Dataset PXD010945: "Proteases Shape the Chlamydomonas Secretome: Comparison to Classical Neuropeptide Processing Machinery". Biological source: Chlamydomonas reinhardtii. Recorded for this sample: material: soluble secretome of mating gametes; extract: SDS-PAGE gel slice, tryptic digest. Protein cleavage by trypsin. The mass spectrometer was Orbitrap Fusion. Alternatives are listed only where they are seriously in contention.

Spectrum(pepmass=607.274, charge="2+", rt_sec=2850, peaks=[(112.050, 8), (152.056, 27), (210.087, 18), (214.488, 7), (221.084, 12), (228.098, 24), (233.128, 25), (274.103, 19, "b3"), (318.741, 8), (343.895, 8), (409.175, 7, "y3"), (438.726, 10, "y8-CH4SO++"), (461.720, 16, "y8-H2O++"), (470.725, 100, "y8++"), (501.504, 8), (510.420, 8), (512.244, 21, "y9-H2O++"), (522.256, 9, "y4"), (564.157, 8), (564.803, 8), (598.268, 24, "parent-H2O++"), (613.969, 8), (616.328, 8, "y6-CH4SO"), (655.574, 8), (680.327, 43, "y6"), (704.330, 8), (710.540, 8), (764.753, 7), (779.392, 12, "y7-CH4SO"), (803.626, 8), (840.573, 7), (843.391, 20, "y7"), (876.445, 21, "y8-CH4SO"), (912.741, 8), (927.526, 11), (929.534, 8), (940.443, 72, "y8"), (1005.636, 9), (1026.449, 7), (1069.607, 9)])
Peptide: DGTPYGTLM[+15.9949]DK 0.99
Mods: oxidation on M9 | Calculated mass: 1212.5333 Da | Bond coverage: 5 of 10 | Protein match: WSC domain-containing protein (CHLRE_10g421150v5, A0A2K3D969) | Position in protein: 2110-2120 | Residues the ladder does not order: D1-T3, G6-T7, M9-K11